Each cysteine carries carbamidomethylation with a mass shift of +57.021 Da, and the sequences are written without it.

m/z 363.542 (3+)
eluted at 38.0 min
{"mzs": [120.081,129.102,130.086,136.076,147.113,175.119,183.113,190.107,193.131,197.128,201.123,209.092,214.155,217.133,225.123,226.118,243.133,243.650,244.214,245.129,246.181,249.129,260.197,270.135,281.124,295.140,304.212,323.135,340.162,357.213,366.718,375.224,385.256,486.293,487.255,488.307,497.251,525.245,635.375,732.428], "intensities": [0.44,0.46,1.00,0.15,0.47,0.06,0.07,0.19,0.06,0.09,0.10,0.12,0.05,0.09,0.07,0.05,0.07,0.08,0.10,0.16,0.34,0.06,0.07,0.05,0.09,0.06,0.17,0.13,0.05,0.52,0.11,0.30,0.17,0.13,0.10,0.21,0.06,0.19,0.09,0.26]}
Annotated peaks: {"y1 +K": 147.11, "y2 +V": 246.18, "y3 +E": 375.22, "y4 +I": 488.31, "y5 +F": 635.38, "y6 +P": 732.43, "y6++": 366.72, "y1-H2O": 129.10, "y1-NH3": 130.09, "y3-H2O": 357.21, "b3-NH3": 340.16, "internal PF-CO": 217.13, "internal IE-H2O": 225.12, "internal IE": 243.13, "internal PF": 245.13, "internal PFIE": 487.26, "Imm-F": 120.08}
Best hit: NNKPFIEVK
Probability correct: 99%
Modifications: none; Molecular formula: C50H81N13O14; Calculated monoisotopic mass: 1087.6026 Da; Cleavages seen: 6 of 8; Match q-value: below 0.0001; Protein: Endoplasmic reticulum chaperone BIP (EHI_199590, C4M770); Location: 123-131; Taxon: Entamoeba histolytica; Residues whose order the peaks leave open: N1-K3

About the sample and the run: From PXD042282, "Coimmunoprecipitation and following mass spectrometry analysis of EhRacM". Organism of origin: Entamoeba histolytica HM-1:IMSS. Conditions of this sample: strain: HM-1:IMSS; material: trophozoites; genotype: HA-EhRacM overexpression; treatment: DSP crosslinking; medium: BIS medium; extract: anti-HA co-immunoprecipitation eluate. Enzyme used for proteolysis: trypsin. The data come from Orbitrap Fusion Lumos.